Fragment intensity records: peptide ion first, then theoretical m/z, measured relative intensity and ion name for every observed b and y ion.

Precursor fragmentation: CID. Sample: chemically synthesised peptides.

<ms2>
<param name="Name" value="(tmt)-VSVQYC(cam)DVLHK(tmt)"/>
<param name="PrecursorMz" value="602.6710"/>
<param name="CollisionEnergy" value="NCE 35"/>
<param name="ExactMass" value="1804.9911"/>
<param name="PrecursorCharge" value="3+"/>
<MZ>257.171 313.713 329.239 363.247 376.276 416.271 420.761 500.776 513.335 515.339 582.308 626.419 643.398 646.337 695.871 715.869 725.487 739.387 806.461 840.514 966.492 1000.545 1081.519 1163.608 1180.587 1293.671</MZ>
<abundance>32 11 5 7 60 4 4 5 100 16 6 38 51 2 2 20 10 10 28 7 4 2 29 1 14 14</abundance>
<annotation>"y2++" "y3++" "b1+" "y4++" "y1+" "b2+" "y5++" "y6++" "y2+" "b3+" "y7++" "y3+" "b4+" "y8++" "y9++" "b10++" "y4+" "y10++" "b5+" "y5+" "b6+" "y6+" "b7+" "y7+" "b8+" "b9+"</annotation>
</ms2>

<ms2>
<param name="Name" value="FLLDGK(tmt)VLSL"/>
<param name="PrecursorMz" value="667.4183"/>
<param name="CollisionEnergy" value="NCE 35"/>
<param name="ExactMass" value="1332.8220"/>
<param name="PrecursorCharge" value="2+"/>
<MZ>219.134 261.160 332.218 374.244 423.287 431.286 452.279 480.800 489.271 501.813 537.342 546.292 558.355 593.884 601.871 788.544 845.566 903.550 960.593 1002.619 1073.677 1115.703</MZ>
<abundance>4 8 5 5 2 4 4 3 11 24 31 4 41 7 100 3 14 11 14 17 6 5</abundance>
<annotation>"y2+" "b2+" "y3+" "b3+" "y6++" "y4+" "b6++" "y7++" "b4+" "b7++" "y8++" "b5+" "b8++" "y9++" "b9++" "y5+" "y6+" "b6+" "y7+" "b7+" "y8+" "b8+"</annotation>
</ms2>

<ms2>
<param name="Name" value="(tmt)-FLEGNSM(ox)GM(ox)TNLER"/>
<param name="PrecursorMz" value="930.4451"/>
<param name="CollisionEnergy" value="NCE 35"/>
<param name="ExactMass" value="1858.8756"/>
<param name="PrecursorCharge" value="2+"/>
<MZ>377.239 490.323 531.289 619.365 790.430 836.393 877.462 1241.525 1370.568 1483.652 1685.771</MZ>
<abundance>25 38 12 100 25 12 38 50 25 12 25</abundance>
<annotation>"b1+" "b2+" "y4+" "b3+" "b5+" "y7+" "b6+" "y11+" "y12+" "y13+" "b13+"</annotation>
</ms2>

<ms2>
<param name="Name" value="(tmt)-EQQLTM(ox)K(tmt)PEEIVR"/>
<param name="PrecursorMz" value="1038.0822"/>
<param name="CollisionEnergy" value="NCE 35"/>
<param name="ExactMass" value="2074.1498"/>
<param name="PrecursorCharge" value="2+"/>
<MZ>359.213 387.271 487.271 516.314 550.337 615.330 645.357 667.381 728.414 730.921 742.409 780.429 794.950 829.462 844.950 858.979 901.492 951.026 976.497 1099.667 1246.703 1333.755 1347.750 1460.834 1559.850 1588.893 1688.893 1716.952 1801.977 1901.045</MZ>
<abundance>19 36 21 72 3 52 5 5 55 12 100 5 9 41 19 67 16 41 93 47 16 50 34 16 43 10 28 10 7 52</abundance>
<annotation>"b1+" "y3+" "b2+" "y4+" "y7++" "b3+" "y5+" "b7++" "b4+" "y10++" "y6+" "b9++" "y11++" "b5+" "b10++" "y12++" "b11++" "b12++" "b6+" "y7+" "y8+" "b7+" "y9+" "y10+" "b9+" "y11+" "b10+" "y12+" "b11+" "b12+"</annotation>
</ms2>

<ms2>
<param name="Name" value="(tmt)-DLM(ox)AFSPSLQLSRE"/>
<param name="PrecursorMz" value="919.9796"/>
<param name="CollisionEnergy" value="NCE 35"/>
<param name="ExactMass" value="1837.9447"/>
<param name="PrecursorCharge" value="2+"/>
<MZ>304.162 345.197 391.194 416.730 458.281 504.278 605.317 632.336 676.354 745.420 747.885 823.422 832.452 846.453 910.454 929.505 1016.537 1094.539 1163.605 1207.623 1234.643 1335.682 1381.678 1448.766 1494.762 1535.798</MZ>
<abundance>3 51 5 1 36 8 20 9 19 7 1 98 11 100 39 66 71 7 49 9 47 17 16 5 21 2</abundance>
<annotation>"y2+" "b1+" "y3+" "y7++" "b2+" "y4+" "b3+" "y5+" "b4+" "y6+" "y13++" "b5+" "y7+" "b13++" "b6+" "y8+" "y9+" "b8+" "y10+" "b9+" "y11+" "b10+" "y12+" "b11+" "y13+" "b12+"</annotation>
</ms2>

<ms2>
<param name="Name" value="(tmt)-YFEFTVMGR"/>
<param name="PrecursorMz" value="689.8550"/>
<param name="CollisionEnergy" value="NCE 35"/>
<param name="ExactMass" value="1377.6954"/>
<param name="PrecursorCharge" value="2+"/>
<MZ>231.628 232.140 363.181 393.234 462.249 493.742 540.302 563.297 669.345 710.365 816.413 839.408 917.461 986.476 1016.529 1147.570 1204.591</MZ>
<abundance>7 3 8 38 11 1 27 15 100 69 29 33 42 90 46 23 21</abundance>
<annotation>"y4++" "y2+" "y3+" "b1+" "y4+" "y8++" "b2+" "y5+" "b3+" "y6+" "b4+" "y7+" "b5+" "y8+" "b6+" "b7+" "b8+"</annotation>
</ms2>

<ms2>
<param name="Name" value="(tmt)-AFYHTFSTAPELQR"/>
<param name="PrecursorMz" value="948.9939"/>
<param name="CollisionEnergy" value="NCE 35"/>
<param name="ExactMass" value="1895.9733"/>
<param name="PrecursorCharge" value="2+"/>
<MZ>301.207 303.178 416.262 448.276 451.241 542.277 575.299 611.339 628.319 642.357 643.828 713.394 725.360 741.367 748.398 797.909 798.894 814.442 849.446 861.938 901.474 996.514 1048.542 1083.546 1149.590 1184.594 1255.631 1286.649 1449.712 1481.726 1594.810 1596.781 1722.869</MZ>
<abundance>26 3 30 73 1 3 4 75 1 53 32 30 4 8 58 5 8 23 41 22 52 25 75 12 100 10 30 86 36 19 7 26 16</abundance>
<annotation>"b1+" "y2+" "y3+" "b2+" "y8++" "b7++" "y10++" "b3+" "b9++" "y5+" "y11++" "y6+" "y12++" "b11++" "b4+" "b12++" "y13++" "y7+" "b5+" "b13++" "y8+" "b6+" "y9+" "b7+" "y10+" "b8+" "b9+" "y11+" "y12+" "b11+" "b12+" "y13+" "b13+"</annotation>
</ms2>